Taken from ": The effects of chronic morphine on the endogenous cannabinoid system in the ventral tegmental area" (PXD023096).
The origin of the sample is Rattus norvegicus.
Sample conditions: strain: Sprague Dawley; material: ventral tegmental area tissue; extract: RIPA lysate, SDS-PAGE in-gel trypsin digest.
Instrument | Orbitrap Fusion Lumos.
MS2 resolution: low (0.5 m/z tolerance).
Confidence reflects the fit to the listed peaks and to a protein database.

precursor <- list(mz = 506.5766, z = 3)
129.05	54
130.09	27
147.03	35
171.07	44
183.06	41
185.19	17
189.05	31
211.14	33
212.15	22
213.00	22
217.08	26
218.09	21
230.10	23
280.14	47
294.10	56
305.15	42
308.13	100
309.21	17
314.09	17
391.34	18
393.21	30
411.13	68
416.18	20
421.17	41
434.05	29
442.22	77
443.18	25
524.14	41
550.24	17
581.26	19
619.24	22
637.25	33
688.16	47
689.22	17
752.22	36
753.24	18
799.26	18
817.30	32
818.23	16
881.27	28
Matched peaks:
129.05	y1-H2O
147.03	y1
189.05	a2
217.08	b2
218.09	y2
305.15	y3
314.09	b3
411.13	b4
416.18	y4-H2O
434.05	y4
524.14	b5
581.26	y5
619.24	b6-H2O
637.25	b6
752.22	y7
753.24	y7 isotope
881.27	y8
Proposed peptide: TDPPIIEGNM(ox)ESAK - confident, 99%
PTMs: oxidation on M10; Explained intensity: 41%; Bond coverage: 11 of 13; Protein: Contactin-1 (Cntn1, Q63198); Location: 656-669; Taxon: Rattus norvegicus